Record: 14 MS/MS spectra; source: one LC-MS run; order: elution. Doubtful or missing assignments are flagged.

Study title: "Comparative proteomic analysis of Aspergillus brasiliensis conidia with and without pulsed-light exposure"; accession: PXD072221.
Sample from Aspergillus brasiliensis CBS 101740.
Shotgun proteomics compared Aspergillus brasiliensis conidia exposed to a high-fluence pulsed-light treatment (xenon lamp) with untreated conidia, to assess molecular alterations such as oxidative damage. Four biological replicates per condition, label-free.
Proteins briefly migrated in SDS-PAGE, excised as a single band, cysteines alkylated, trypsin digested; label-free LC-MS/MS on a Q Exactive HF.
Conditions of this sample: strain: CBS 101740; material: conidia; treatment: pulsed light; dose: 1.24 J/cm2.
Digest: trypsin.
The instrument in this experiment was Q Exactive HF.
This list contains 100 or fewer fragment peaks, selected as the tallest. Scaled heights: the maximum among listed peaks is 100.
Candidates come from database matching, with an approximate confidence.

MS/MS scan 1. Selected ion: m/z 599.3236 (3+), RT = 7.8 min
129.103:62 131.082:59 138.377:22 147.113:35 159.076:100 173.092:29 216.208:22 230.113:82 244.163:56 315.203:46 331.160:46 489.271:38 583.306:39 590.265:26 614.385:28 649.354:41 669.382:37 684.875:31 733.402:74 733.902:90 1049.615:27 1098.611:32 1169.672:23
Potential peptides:
1. SAATPAGAAETAKPKEPAK (almost certain, 99%)
Marked peaks: 129.103 y1-H2O, 131.082 a2, 147.113 y1, 159.076 b2, 173.092 internal AT, 230.113 b3, 315.203 y3, 331.160 b4, 649.354 y13++, 684.875 y14++, 733.402 y15++, 733.902 y15++ isotope, 1098.611 y10

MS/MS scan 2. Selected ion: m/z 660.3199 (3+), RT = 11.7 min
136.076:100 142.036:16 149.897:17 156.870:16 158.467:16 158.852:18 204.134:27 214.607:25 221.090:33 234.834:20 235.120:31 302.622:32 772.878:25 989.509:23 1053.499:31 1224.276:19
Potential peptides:
1. YGTNPHQKPASAFM(ox)TQGK (about even, 60%)
Marked peaks: 136.076 Imm-Y, 204.134 y2, 221.090 b2, 235.120 internal PH, 989.509 y10-CH4SO, 1053.499 y10

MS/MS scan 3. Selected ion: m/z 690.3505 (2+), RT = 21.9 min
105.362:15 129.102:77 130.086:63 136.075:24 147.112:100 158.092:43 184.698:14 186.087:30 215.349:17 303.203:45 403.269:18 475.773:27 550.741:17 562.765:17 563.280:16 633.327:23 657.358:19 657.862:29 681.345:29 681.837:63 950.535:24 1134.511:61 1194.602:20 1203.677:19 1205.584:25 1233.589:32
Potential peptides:
1. NAEDLRNTYGVK (almost certain, 99%)
Marked peaks: 129.102 y1-H2O, 130.086 y1-NH3, 136.075 Imm-Y, 147.112 y1, 158.092 a2, 186.087 b2, 303.203 y3, 475.773 y8++, 633.327 y11++, 681.345 y6, 681.837 parent-NH3++, 950.535 y8, 1134.511 b10, 1194.602 y10, 1205.584 a11, 1233.589 b11

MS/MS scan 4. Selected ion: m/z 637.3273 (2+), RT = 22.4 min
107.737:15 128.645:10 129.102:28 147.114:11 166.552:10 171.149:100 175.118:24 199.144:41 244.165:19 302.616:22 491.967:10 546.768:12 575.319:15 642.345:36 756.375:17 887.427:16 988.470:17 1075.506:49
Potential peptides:
1. VVSTMNPAETPK (almost certain, 99%)
Marked peaks: 129.102 y1-H2O, 147.114 y1, 171.149 a2, 199.144 b2, 244.165 y2, 642.345 y6, 887.427 y8, 988.470 y9, 1075.506 y10

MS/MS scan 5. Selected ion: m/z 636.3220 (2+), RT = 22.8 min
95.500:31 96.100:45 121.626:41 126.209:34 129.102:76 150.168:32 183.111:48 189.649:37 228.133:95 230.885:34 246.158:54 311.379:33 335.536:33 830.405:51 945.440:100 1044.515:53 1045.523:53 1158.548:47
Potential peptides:
1. INVDNNQDIAR (almost certain, 99%)
Marked peaks: 228.133 b2, 246.158 y2, 830.405 y7, 945.440 y8, 1044.515 y9, 1045.523 y9 isotope, 1158.548 y10

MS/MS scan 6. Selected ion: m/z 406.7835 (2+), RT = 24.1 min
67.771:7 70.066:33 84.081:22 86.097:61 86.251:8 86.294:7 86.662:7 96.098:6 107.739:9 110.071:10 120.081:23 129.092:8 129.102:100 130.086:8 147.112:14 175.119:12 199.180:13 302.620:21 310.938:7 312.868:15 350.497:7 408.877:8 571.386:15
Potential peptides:
1. KITPILK (highly likely, 90%)
Marked peaks: 70.066 Imm-P, 84.081 Imm-K-NH3, 86.097 Imm-L/I, 129.102 y1-H2O, 130.086 y1-NH3, 147.112 y1, 571.386 y5

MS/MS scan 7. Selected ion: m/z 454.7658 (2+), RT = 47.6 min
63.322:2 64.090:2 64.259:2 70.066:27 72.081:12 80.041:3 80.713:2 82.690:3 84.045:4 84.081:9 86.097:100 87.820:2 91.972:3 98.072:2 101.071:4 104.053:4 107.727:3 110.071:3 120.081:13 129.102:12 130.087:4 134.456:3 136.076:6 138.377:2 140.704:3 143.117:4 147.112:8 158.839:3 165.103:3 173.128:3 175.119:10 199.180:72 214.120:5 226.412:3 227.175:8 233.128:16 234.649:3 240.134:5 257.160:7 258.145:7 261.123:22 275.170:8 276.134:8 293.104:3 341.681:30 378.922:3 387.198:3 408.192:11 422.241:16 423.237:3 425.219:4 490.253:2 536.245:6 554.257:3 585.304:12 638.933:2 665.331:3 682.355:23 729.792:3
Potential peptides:
1. LIPYFQK (almost certain, 99%)
Marked peaks: 70.066 Imm-P, 84.045 Imm-Q-NH3, 84.081 Imm-K-NH3, 86.097 Imm-L/I, 101.071 Imm-Q, 120.081 Imm-F, 129.102 y1-H2O, 130.087 y1-NH3, 136.076 Imm-Y, 147.112 y1, 199.180 a2, 227.175 b2, 233.128 internal PY-CO, 257.160 y2-H2O, 258.145 y2-NH3, 261.123 internal PY, 275.170 y2, 276.134 internal FQ, 341.681 y5++, 408.192 internal PYF, 422.241 y3, 585.304 y4, 665.331 y5-NH3, 682.355 y5

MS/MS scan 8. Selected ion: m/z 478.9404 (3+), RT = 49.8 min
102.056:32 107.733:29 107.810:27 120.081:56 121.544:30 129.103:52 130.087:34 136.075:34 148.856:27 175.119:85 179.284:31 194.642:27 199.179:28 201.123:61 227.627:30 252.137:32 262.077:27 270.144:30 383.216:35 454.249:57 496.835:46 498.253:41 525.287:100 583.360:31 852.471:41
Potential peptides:
1. LSPATLDLVAAAHR (highly likely, 90%)
Marked peaks: 175.119 y1, 201.123 b2, 227.627 y4++, 270.144 internal PAT, 383.216 y3, 454.249 y4, 498.253 internal PATLD, 525.287 y5, 852.471 y8

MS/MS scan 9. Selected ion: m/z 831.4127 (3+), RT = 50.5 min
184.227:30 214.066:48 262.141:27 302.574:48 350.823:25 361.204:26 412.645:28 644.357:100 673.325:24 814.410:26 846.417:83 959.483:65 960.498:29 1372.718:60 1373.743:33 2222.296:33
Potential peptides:
1. KILSGEEDSLGDTSTLSDPSVVDK (highly likely, 90%)
Marked peaks: 262.141 y2, 361.204 y3, 644.357 y6, 673.325 b13++, 846.417 y8, 959.483 b9

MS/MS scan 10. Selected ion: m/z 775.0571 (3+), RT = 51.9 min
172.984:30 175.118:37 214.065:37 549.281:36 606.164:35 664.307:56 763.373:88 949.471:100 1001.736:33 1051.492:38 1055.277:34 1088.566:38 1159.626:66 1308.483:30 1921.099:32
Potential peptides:
1. LTGM(ox)AMRVPTSNVSVVDLTC(cam)R (about even, 45%)
2. LTGMAM(ox)RVPTSNVSVVDLTC(cam)R (about even, 45%)
The site of the modification is ambiguous.
Marked peaks (best match): 175.118 y1, 549.281 y4, 664.307 y5, 763.373 y6, 949.471 y8

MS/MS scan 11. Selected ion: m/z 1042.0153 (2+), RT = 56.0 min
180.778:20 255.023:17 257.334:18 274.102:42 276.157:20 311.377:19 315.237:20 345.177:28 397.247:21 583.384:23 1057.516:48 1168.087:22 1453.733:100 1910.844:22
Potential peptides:
1. SEGVEQPSIVLYKDFDEK (about even, 60%)
Marked peaks: 274.102 b3, 276.157 y2, 397.247 internal PSIV, 1057.516 y8, 1453.733 y12

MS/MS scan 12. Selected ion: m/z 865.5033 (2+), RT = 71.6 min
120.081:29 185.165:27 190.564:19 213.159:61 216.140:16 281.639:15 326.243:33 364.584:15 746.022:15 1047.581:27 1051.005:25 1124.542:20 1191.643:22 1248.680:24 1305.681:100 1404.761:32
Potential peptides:
1. LVIVGGGSGTFGVVQAIR (highly likely, 90%)
Marked peaks: 120.081 Imm-F, 185.165 a2, 213.159 b2, 326.243 b3, 1047.581 y10, 1191.643 y12, 1248.680 y13, 1305.681 y14, 1404.761 y15

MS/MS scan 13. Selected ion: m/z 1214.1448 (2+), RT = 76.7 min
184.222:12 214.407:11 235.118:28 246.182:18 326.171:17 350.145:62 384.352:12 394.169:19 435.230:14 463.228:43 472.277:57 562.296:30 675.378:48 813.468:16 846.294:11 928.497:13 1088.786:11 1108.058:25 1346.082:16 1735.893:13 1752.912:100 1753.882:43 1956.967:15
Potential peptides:
1. VLPHDIPGTNNDIIDVLEPEVK (highly likely, 90%)
Marked peaks: 235.118 internal PH, 246.182 y2, 326.171 internal DIP, 350.145 internal PHD, 463.228 internal LPHD, 472.277 y4, 562.296 b5, 675.378 b6, 813.468 y7, 928.497 y8, 1108.058 y20++, 1735.893 y16-NH3, 1752.912 y16

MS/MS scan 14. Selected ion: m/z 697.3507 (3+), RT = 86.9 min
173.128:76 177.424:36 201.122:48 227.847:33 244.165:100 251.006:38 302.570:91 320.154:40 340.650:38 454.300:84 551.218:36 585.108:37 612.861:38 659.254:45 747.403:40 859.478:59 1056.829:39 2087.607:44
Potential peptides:
1. TVDYFSEIFEIEYPLPK (highly likely, 90%)
Marked peaks: 173.128 a2, 201.122 b2, 244.165 y2, 454.300 y4, 859.478 y7